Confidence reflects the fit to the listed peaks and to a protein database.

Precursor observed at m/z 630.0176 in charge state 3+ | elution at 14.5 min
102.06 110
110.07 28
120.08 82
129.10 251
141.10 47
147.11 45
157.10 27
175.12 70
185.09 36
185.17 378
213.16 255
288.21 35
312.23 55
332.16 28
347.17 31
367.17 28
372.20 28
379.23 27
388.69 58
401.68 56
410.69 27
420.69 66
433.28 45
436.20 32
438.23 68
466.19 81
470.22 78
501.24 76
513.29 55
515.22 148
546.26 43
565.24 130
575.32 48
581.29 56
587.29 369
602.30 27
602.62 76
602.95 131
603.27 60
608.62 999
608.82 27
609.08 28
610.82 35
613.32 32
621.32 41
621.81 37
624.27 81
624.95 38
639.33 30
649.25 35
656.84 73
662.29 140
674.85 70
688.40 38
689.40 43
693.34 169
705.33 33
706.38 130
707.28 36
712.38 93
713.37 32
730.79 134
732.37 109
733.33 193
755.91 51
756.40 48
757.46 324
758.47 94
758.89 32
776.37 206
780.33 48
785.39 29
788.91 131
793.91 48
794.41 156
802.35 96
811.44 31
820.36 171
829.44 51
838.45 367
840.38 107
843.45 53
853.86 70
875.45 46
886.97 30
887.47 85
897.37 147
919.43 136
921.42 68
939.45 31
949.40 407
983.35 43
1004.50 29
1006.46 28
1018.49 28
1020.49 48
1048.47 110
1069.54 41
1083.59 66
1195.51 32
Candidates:
1) IVVIDAGHGGPDPGAVGKTK (prob. 99%)
Modified residues: none
Theoretical neutral mass: 1887.0214 Da
Mass error: +5.1 ppm
Observed mass: 1887.031 Da
Ion assignments: a(2) 185.17 | y(18)++ 838.45 | y(8) 757.46 | b(2) 213.16 | y(1)-H2O 129.10 | y(17)++ 788.91 | y(16)++ 732.37 | y(15)++ 674.85 | y(12) 1083.59 | b(3) 312.23 | y(18)-H2O++ 829.44 | y(1) 147.11 | y(4) 433.28 | y(13)++ 610.82 | y(14)++ 639.33 | immonium H 110.07 | y(8)++ 379.23
Probably co-isolated: RQDDFASEVM[Oxidation]KEM[Oxidation]NR (3+), giving y(1) 175.12 | y(3) 436.20 | b(4) 515.22 | b(5) 662.29 | y(5) 693.34 | b(6) 733.33 | b(7) 820.36 | y(6) 840.38 | b(8) 949.40 | b(9) 1048.47 | b(10) 1195.51

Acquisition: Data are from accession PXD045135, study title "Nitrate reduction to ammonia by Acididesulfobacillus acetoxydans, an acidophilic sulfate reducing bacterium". The sample analysed here came from Acididesulfobacillus acetoxydans. The sample: strain: DSM 29876; material: cells; medium: anoxic basal medium with glycerol and yeast extract; time: mid-exponential phase; treatment: sulfate as electron acceptor (20 mM sulfate). Enzyme: trypsin. Instrument = Orbitrap Exploris 480; fragmentation = HCD.